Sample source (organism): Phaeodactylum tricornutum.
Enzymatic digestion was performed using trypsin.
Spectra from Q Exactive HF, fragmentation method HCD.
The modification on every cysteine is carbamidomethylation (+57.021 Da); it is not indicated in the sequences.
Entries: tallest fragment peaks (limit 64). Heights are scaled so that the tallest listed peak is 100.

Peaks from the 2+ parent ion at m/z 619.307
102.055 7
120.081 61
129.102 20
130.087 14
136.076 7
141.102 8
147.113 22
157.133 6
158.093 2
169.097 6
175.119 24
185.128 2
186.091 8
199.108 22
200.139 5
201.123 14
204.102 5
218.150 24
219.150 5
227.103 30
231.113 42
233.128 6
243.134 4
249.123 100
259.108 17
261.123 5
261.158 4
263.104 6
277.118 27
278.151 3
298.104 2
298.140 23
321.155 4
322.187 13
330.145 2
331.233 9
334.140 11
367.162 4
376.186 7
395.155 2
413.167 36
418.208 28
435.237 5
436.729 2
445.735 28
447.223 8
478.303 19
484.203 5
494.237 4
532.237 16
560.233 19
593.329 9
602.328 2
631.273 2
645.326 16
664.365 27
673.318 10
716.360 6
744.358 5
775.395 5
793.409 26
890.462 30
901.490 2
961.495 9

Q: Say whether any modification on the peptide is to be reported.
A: No, none to report.

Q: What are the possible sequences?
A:
* EFAPEADFLAK, probability 99%

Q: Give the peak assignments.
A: y1 = 147.113; y2 = 218.150; y3 = 331.233; y4 = 478.303; y5 = 593.329; y6 = 664.365; y7 = 793.409; y8 = 890.462; y8(2+) = 445.735; y9 = 961.495; b2 = 277.118; y1-18 = 129.102; y1-17 = 130.087; y2-18 = 200.139; y2-17 = 201.123; y7-18 = 775.395; y8-18(2+) = 436.729; b2-18 = 259.108; b3-18 = 330.145; a1 = 102.055; a2 = 249.123; int(AP-28) = 141.102; int(LA-28) = 157.133; int(AP) = 169.097; int(LA) = 185.128; int(PE-28) = 199.108; int(PE) = 227.103; int(FL) = 261.158; int(DF) = 263.104; int(APE) = 298.140; int(ADF) = 334.140; int(DFL) = 376.186; int(PEAD) = 413.167; int(ADFL) = 447.223; int(PEADF) = 560.233; int(PEADFL) = 673.318; immonium F = 120.081

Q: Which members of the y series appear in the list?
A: y1, y2, y3, y4, y5, y6, y7, y8 and y9.

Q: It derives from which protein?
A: Uncharacterized protein (PHATRDRAFT_47103, B7G2G3), residues 117 to 127.

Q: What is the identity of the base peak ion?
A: The annotation at m/z 249.123 is a2, which stands for the first 2 residues (EF), charge 1+, minus CO.

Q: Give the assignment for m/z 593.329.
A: m/z 593.329 is due to y5, that is, the last 5 residues (DFLAK), charge 1+.